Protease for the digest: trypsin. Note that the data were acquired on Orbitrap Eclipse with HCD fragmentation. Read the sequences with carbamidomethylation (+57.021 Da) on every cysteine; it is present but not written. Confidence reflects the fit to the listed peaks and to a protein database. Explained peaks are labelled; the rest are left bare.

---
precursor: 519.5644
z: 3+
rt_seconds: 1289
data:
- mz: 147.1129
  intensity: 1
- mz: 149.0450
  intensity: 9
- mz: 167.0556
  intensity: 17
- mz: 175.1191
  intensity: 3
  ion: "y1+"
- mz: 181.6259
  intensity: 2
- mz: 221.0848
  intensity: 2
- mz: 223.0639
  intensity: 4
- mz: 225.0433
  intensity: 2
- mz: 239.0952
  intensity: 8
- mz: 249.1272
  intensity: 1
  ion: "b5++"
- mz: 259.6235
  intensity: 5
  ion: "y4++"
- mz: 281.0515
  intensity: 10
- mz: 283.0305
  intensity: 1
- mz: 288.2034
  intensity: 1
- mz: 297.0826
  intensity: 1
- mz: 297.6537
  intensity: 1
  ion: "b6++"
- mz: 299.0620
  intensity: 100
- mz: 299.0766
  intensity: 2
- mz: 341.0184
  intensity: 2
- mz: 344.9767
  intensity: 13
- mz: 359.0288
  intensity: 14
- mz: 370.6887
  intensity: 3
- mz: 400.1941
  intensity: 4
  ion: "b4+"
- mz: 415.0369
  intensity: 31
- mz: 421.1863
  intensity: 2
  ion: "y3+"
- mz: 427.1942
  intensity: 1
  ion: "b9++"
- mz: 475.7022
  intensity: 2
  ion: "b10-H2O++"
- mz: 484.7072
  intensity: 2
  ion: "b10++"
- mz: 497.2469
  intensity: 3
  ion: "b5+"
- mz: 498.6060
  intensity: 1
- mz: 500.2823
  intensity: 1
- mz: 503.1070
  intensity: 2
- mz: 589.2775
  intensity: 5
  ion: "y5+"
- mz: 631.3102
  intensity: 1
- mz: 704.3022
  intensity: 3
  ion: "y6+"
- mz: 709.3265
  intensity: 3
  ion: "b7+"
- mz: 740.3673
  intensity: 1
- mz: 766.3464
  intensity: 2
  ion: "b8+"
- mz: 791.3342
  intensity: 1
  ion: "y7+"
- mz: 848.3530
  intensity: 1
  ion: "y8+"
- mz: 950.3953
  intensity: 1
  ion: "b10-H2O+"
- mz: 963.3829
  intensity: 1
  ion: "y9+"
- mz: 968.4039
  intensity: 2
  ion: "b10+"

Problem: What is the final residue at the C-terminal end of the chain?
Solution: Arginine, i.e. R.

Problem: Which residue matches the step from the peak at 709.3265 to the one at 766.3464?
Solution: Spacing 57.0199 -> glycine (G), residue mass 57.0215.

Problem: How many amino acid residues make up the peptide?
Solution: Residue count: 15.

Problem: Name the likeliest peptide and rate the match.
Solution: GARDPPDGSDAPMDR
Confidence in the match: high

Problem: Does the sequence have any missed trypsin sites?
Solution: Yes; the enzyme missed 1, after R3.

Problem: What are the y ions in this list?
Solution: y1, y3, y4, y5, y6, y7, y8 and y9.

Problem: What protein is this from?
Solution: Synaptosomal-associated protein 29 (Snap29, A0A8C2MKB7), residues 27 to 41; the same sequence is also encoded elsewhere (other genes: 1).

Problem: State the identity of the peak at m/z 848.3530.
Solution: The ion at m/z 848.3530 is y8+, corresponding to the last 8 residues (GSDAPMDR), charge 1+.